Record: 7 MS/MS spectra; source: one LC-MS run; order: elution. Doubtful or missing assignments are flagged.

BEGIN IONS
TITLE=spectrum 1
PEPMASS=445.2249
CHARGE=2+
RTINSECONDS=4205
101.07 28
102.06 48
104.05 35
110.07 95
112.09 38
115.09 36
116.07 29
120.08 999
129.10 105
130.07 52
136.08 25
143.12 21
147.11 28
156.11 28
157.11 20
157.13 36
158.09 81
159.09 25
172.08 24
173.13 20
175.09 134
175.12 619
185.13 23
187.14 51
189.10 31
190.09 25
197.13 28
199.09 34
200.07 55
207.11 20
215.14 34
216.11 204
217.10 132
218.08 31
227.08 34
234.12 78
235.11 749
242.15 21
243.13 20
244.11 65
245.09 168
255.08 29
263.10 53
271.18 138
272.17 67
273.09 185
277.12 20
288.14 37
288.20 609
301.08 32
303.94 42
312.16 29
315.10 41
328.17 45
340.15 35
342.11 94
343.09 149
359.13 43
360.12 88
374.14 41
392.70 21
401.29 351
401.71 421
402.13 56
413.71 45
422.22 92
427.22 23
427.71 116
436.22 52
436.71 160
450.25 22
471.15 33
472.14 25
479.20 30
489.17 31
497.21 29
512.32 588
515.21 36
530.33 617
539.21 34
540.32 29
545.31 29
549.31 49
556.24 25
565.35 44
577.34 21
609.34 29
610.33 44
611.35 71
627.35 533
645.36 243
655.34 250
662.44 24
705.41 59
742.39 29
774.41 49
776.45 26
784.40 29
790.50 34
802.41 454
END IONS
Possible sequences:
1) N[-17.0265]FDEILR - likely, 75%
Assigned peaks: E immonium at 102.06, R-NH3 immonium at 112.09, F immonium at 120.08, y1-H2O at 157.11, y1-NH3 at 158.09, y1 at 175.12, internal EI-CO at 215.14, a2 at 217.10, b2-H2O at 227.08, internal FD-CO at 235.11, internal EI at 243.13, b2 at 245.09, internal FD at 263.10, y2-NH3 at 271.18, y2 at 288.20, b3-H2O at 342.11, b3-NH3 at 343.09, b3 at 360.12, y3 at 401.29, precursor-H2O^2+ at 436.22, precursor-NH3^2+ at 436.71, b4-H2O at 471.15, b4-NH3 at 472.14, b4 at 489.17, y4-H2O at 512.32, y4 at 530.33, y5-H2O at 627.35, y5 at 645.36, y6-H2O at 774.41

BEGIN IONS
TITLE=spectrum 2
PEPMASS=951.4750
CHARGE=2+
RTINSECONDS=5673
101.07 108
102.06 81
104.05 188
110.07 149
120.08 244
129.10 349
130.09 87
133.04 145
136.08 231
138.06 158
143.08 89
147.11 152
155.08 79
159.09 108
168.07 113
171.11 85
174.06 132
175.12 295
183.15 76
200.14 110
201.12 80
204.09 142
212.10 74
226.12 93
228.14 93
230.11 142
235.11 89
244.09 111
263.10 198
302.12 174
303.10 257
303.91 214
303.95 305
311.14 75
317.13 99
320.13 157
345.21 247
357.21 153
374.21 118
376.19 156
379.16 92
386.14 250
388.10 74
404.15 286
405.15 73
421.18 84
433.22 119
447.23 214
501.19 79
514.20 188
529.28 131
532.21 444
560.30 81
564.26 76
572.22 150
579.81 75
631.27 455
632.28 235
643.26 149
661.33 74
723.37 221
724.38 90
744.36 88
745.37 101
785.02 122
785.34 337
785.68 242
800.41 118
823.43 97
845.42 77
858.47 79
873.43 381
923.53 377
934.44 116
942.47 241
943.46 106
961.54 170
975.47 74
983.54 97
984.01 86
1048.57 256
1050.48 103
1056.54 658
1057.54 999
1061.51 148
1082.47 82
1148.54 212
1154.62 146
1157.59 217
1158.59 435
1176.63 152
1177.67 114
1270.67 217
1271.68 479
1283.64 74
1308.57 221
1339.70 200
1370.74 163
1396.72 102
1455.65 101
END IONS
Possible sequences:
1) [+43.0058]-METQVLTPHVYWAQR - likely, 80%
Assigned peaks: Q immonium at 101.07, E immonium at 102.06, M immonium at 104.05, H immonium at 110.07, Y immonium at 136.08, W immonium at 159.09, y1 at 175.12, y3 at 374.21, b3 at 405.15, y4 at 560.30, b5 at 632.28, y5 at 723.37, b6 at 745.37, precursor-H2O^2+ at 942.47, b8 at 943.46, y8 at 1056.54, y9 at 1157.59, y10 at 1270.67

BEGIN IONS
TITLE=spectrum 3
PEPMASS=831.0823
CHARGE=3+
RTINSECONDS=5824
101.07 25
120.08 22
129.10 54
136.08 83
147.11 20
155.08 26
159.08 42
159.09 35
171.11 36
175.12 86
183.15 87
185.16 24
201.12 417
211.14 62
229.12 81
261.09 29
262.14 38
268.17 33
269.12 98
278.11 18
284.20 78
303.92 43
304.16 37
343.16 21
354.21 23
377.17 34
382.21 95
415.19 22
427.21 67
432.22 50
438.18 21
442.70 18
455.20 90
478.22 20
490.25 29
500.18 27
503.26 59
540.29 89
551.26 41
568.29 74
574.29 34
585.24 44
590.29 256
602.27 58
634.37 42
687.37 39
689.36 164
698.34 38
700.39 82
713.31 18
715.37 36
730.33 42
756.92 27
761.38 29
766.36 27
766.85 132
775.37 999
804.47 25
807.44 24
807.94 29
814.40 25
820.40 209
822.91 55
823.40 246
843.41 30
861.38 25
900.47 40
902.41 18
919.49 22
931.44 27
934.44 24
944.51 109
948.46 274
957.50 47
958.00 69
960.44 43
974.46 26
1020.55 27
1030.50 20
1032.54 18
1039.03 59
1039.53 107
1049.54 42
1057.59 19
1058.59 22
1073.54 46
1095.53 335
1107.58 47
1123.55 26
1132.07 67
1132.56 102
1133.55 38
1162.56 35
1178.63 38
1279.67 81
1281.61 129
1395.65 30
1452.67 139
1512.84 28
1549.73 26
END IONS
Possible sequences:
1) DINAYN[+0.9840]GETPTEKLPFPIIDDK - long shot, 35%
2) DIN[+0.9840]AYNGETPTEKLPFPIIDDK - long shot, 30%
Too few site-determining ions to place the modification firmly.
Assigned peaks (best match): F immonium at 120.08, y1-H2O at 129.10, Y immonium at 136.08, y1 at 147.11, a2 at 201.12, b2 at 229.12, y2 at 262.14, b3 at 343.16, y3 at 377.17, y4 at 490.25, y6 at 700.39, y13^2+ at 756.92, y14^2+ at 807.44, y14^2+ M+1 at 807.94, b15^2+ at 822.91, y16^2+ at 900.47, y8 at 944.51, y17^2+ at 958.00, y18-H2O^2+ at 1030.50, y18^2+ at 1039.53, y9 at 1057.59, y9 M+1 at 1058.59, y20-NH3^2+ at 1123.55, y20^2+ at 1132.07, y20^2+ M+1 at 1132.56, y13 at 1512.84

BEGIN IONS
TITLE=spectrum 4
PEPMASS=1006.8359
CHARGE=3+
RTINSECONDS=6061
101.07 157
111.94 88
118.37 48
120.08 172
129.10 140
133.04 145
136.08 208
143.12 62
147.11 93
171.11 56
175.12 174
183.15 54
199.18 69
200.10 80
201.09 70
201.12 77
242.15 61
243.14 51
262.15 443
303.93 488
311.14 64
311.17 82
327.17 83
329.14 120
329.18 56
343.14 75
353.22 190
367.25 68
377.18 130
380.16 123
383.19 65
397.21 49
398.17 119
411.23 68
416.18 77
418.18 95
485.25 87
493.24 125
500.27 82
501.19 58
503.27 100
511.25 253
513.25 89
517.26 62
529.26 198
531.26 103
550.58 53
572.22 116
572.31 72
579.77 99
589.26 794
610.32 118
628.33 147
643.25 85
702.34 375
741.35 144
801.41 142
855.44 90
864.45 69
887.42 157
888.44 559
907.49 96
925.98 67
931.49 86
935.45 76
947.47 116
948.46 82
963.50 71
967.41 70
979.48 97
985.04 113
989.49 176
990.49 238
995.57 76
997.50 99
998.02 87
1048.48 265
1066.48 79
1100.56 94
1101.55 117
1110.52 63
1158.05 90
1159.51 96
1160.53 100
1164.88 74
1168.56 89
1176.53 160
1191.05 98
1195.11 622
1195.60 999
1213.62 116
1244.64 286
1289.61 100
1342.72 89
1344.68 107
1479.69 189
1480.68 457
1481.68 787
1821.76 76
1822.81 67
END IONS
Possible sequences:
1) EAQSLVPLRPGSLDTYIQC[+57.0215]SVLPDDSR selected as M+2 - very likely, 90%
Modified residues: carbamidomethylation on C19
Intensity explained: 42%
Source protein: Synaptotagmin-like protein 1 (Sytl1, Q99N80)
Assigned peaks: Q immonium at 101.07, C(cam) immonium at 133.04, Y immonium at 136.08, y1 at 175.12, b2 at 201.09, y2 at 262.15, b3-H2O at 311.14, b3 at 329.14, internal QSL at 329.18, internal PLR at 367.25, y3 at 377.18, b4-H2O at 398.17, b4 at 416.18, b5-H2O at 511.25, b5 at 529.26, y5-NH3 at 572.22, y10-H2O^2+ at 579.77, y5 at 589.26, b6-H2O at 610.32, b6 at 628.33, y6 at 702.34, y7 at 801.41, b16-H2O^2+ at 855.44, b16^2+ at 864.45, y8 at 888.44, y9 at 1048.48, y10-NH3 at 1159.51, y10 at 1176.53, y21^2+ at 1195.11, y22^2+ at 1244.64, y11 at 1289.61, y24^2+ at 1344.68

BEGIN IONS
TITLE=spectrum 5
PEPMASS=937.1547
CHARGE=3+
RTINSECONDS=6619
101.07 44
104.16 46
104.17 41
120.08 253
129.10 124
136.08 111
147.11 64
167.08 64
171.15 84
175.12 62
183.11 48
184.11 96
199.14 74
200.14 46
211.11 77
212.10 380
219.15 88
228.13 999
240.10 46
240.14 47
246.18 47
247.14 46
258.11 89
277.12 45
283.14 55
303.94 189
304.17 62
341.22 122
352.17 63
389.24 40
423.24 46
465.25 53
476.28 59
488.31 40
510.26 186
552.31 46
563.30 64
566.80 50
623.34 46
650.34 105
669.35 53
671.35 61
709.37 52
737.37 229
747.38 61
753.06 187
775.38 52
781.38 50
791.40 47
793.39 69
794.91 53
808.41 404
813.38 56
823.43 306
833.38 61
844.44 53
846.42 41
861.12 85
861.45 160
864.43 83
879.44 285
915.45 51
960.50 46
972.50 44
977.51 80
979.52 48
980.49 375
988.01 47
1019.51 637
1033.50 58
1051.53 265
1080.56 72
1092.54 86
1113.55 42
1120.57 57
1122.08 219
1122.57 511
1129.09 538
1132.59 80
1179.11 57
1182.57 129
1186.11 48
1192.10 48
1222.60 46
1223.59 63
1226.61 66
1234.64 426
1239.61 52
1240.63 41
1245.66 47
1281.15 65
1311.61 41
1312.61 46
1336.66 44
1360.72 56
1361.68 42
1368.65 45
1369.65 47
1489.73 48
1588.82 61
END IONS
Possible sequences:
1) LNIPNPGQTSVVVEDLLPNHSYVFR selected as M+1 - likely, 80%
2) LNIPN[+0.9840]PGQTSVVVEDLLPNHSYVFR - long shot, 5%
Source protein: Integrin beta-4 (Itgb4, A2A863)
Assigned peaks (best match): Q immonium at 101.07, F immonium at 120.08, Y immonium at 136.08, internal VV-CO at 171.15, y1 at 175.12, internal PN-CO at 184.11, internal VV at 199.14, a2 at 200.14, b2-NH3 at 211.11, internal PN at 212.10, internal VF-CO at 219.15, b2 at 228.13, internal VF at 247.14, internal PGQ at 283.14, b3 at 341.22, y8^2+ at 510.26, b5 at 552.31, y9^2+ at 566.80, y10^2+ at 623.34, y5 at 671.35, y13^2+ at 794.91, y6 at 808.41, y22^3+ at 823.43, y14^2+ at 844.44, y23^3+ at 861.12, y23^3+ M+1 at 861.45, y17-NH3^2+ at 979.52, y17^2+ at 988.01, y8 at 1019.51, y19^2+ at 1080.56, y20-NH3^2+ at 1120.57, y20^2+ at 1129.09, y9 at 1132.59, y21^2+ at 1186.11, y22^2+ at 1234.64, y10 at 1245.66, y11 at 1360.72, y12 at 1489.73, y13 at 1588.82

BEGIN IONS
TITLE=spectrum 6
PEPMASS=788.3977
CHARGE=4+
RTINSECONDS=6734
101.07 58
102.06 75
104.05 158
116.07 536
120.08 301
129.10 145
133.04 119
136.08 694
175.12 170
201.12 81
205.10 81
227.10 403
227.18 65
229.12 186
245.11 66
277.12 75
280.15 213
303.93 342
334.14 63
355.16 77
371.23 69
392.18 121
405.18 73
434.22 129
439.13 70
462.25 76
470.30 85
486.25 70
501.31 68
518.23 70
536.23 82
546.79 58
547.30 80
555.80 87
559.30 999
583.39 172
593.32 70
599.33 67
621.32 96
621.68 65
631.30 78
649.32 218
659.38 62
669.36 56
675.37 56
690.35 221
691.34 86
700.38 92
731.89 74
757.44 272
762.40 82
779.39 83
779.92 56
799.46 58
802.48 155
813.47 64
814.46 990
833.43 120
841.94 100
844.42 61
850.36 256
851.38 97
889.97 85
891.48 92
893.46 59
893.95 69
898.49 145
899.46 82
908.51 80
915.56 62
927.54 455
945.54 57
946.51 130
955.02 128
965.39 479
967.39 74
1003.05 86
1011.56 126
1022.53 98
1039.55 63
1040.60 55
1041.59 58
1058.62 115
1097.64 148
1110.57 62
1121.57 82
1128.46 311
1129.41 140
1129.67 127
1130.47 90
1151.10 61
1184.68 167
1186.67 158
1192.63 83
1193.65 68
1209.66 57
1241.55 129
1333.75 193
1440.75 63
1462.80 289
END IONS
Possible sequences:
1) QQWRPVLMAVTEKDLLLYDC[+57.0215]MPWTR selected as M+1 - near certain, 99%
Modified residues: carbamidomethylation on C20
Intensity explained: 41%
Source protein: Beta-2-syntrophin (Sntb2, Q61235)
Assigned peaks: a1 at 101.07, E immonium at 102.06, M immonium at 104.05, C(cam) immonium at 133.04, Y immonium at 136.08, y1 at 175.12, y4^2+ at 280.15, internal LYD at 392.18, internal YDC[+57.0215] at 439.13, y3 at 462.25, internal KDLL at 470.30, internal EKDL at 486.25, b9-H2O^2+ at 546.79, b9-H2O^2+ M+1 at 547.30, b9^2+ at 555.80, y4 at 559.30, b15^3+ at 599.33, y5 at 690.35, b14-NH3^2+ at 833.43, b14^2+ at 841.94, y6 at 850.36, b15-NH3^2+ at 889.97, b7-NH3 at 891.48, b15^2+ at 898.49, b7 at 908.51, b16-NH3^2+ at 946.51, b16^2+ at 955.02, y7 at 965.39, b17-NH3^2+ at 1003.05, b17^2+ at 1011.56, b8-NH3 at 1022.53, b8 at 1039.55, b9 at 1110.57, y8 at 1128.46, b10-NH3 at 1192.63, b10 at 1209.66, y9 at 1241.55

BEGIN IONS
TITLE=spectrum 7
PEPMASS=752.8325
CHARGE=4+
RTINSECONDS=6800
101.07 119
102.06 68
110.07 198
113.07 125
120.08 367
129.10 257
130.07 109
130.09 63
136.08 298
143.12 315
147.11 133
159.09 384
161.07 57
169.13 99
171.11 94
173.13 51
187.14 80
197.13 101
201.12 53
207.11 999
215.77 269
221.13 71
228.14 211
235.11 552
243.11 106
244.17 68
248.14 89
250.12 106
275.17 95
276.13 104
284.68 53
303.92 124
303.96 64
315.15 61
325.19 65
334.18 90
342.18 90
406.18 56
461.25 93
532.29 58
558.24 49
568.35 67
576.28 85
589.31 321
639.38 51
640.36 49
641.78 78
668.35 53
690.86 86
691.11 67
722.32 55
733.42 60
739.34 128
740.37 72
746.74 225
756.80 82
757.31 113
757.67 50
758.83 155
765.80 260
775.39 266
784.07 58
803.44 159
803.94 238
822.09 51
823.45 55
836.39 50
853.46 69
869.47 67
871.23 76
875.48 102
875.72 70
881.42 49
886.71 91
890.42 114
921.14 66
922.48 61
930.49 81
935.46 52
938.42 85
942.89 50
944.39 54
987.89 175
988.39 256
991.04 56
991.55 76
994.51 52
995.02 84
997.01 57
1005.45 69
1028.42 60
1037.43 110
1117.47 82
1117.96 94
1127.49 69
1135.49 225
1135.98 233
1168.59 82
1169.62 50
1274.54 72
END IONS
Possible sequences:
1) SFVQNYPVVSIEDPFDQDDWGAWQK plus a calcium ion in place of two protons (+37.947 Da), site not determined - very likely, 90%
Source protein: Alpha-enolase (Eno1, P17182)
Assigned peaks: Q immonium at 101.07, F immonium at 120.08, y1-H2O at 129.10, y1-NH3 at 130.09, Y immonium at 136.08, y1 at 147.11, W immonium at 159.09, a2 at 207.11, b2 at 235.11, y2 at 275.17, internal WGA at 315.15, b3 at 334.18, internal VQN at 342.18, internal QNY at 406.18, y3 at 461.25, y4 at 532.29, b5 at 576.28, y5 at 589.31, b6-NH3 at 722.32, b6 at 739.34, y6 at 775.39, b7 at 836.39, y7 at 890.42, b8 at 935.46, y15^2+ at 944.39, y16^2+ at 987.89, y16^2+ M+1 at 988.39, y8 at 1005.45, y17-H2O^2+ at 1028.42, y17^2+ at 1037.43, y19^2+ at 1135.49

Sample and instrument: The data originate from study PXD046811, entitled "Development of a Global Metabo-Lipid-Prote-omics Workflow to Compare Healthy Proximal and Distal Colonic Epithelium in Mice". Sample organism: Mus musculus. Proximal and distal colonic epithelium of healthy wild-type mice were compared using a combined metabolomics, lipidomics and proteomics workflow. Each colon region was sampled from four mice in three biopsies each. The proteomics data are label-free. Cleaved with trypsin. Setup: Q Exactive HF-X, HCD.